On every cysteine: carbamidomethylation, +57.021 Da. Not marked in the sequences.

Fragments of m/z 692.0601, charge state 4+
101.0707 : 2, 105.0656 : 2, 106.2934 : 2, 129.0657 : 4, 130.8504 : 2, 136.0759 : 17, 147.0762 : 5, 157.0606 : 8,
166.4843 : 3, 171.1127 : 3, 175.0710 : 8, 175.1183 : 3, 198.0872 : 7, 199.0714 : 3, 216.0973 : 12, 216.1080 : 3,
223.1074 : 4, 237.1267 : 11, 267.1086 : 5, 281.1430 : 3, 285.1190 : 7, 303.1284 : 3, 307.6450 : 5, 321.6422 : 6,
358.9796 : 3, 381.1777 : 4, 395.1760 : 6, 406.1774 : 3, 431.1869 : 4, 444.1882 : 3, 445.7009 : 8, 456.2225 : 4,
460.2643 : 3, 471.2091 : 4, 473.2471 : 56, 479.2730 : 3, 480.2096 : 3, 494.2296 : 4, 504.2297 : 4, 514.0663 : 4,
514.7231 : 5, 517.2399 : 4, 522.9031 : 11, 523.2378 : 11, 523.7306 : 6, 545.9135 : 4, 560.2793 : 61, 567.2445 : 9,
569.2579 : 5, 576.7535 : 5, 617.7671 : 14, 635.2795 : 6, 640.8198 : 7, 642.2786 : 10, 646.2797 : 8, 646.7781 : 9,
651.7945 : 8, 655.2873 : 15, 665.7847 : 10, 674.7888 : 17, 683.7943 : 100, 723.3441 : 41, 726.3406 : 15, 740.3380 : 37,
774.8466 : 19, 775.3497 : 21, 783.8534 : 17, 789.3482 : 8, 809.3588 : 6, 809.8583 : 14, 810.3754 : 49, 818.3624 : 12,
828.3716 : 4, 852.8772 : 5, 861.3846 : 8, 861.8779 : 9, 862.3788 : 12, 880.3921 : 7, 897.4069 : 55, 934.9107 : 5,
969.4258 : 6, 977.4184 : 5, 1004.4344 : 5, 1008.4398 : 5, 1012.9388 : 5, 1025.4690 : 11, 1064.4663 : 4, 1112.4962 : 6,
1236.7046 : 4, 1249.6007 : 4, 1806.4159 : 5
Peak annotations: 101.0707: Q immonium, 136.0759: Y immonium, 147.0762: int(SS-CO), 157.0606: int(SS-H2O), 171.1127: int(GL), 175.0710: int(SS), 175.1183: y1, 198.0872: int(SQ-H2O), 216.0973: int(SQ), 237.1267: y4++, 285.1190: int(SSQ-H2O), 303.1284: int(SSQ), 321.6422: b5++, 395.1760: b6++, 445.7009: b7++, 456.2225: y4-NH3, 473.2471: y4, 480.2096: b8-H2O++, 504.2297: y9-H2O++, 522.9031: b15+++, 523.2378: b15+++ isotope, 523.7306: b9-H2O++, 560.2793: y5, 567.2445: b10-H2O++, 617.7671: b11-H2O++, 635.2795: y12-NH3++, 642.2786: b5, 646.2797: b12-H2O++, 646.7781: b12-NH3++, 655.2873: b12++, 674.7888: b13-H2O++, 683.7943: b13++, 723.3441: y6, 740.3380: b14++, 774.8466: b15-H2O++, 775.3497: b15-H2O++ isotope, 783.8534: b15++, 789.3482: b6, 810.3754: y7, 818.3624: b16-H2O++, 861.8779: b17-H2O++, 862.3788: b17-NH3++, 897.4069: y8, 934.9107: b18++, 969.4258: b19-H2O++, 977.4184: b8, 1008.4398: y9-NH3, 1012.9388: b20-H2O++, 1025.4690: y9, 1064.4663: b9, 1112.4962: y10
Peptide candidates:
1. RSNM(+15.99)HFTSSSTGGLSSSQSSYSPSNR: very high
Elemental formula: C110H173N37O45S
Precursor mass error: +0.2 ppm
Matched intensity: 80%
Backbone bonds with an ion: 17 of 25
Source protein: E3 ubiquitin-protein ligase KCMF1 (KCMF1, Q9P0J7)
Observed mass: 2764.211 Da

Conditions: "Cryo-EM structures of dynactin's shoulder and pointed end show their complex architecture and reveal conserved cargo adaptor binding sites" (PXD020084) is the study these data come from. Organism(s): Homo sapiens. Conditions of this sample: run type: fraction series; material: purified dynactin complex from brain; treatment: BS3 crosslinking; dose: 1.5 mM BS3; time: 2 hours crosslinking at 4 °C; extract: strong cation exchange crosslink enrichment; fraction: SCX fractions 22-23. The digesting enzyme was trypsin. The mass spectrometer was Orbitrap Fusion Lumos.